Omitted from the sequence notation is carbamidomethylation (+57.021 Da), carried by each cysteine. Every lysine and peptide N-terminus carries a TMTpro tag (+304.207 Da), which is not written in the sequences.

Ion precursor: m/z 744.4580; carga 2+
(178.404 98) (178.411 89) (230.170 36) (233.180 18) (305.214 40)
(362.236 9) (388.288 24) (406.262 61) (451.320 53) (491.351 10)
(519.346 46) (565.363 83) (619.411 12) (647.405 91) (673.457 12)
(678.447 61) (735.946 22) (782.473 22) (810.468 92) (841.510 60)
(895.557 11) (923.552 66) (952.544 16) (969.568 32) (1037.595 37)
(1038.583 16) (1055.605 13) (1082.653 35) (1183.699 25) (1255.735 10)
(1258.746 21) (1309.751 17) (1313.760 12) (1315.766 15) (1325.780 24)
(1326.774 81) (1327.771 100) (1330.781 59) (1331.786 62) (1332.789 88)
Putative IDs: {"TLQYLNK": 0.99}
Modifications: only the fixed ones; Chemical formula: C56[13C]14H116N12[15N]4O18; Calculated monoisotopic mass: 1486.9005 Da; Explained intensity: 51%; From protein: Microtubule-associated protein 1B (MAP1B, P46821); Measured neutral mass: 1486.901 Da; Peptide ends: one end was not made by the enzyme; Order taken from the database: none
Fragment assignments: [(810.468, "b4"), (647.405, "b3"), (565.363, "y2"), (923.552, "b5"), (406.262, "b1"), (678.447, "y3"), (841.510, "y4"), (451.320, "y1"), (519.346, "b2"), (305.214, "cleaved tag"), (1037.595, "b6"), (1082.653, "y6"), (969.568, "y5"), (735.946, "parent-NH3(2+)"), (782.473, "a4"), (952.544, "y5-NH3"), (619.411, "a3"), (895.557, "a5"), (491.351, "a2")]

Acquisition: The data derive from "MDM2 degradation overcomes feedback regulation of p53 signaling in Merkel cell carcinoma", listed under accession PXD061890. The sample under study is from Homo sapiens. The digestion used trypsin. The peptide ions were fragmented by HCD; the mass spectrometer was Orbitrap Fusion Lumos.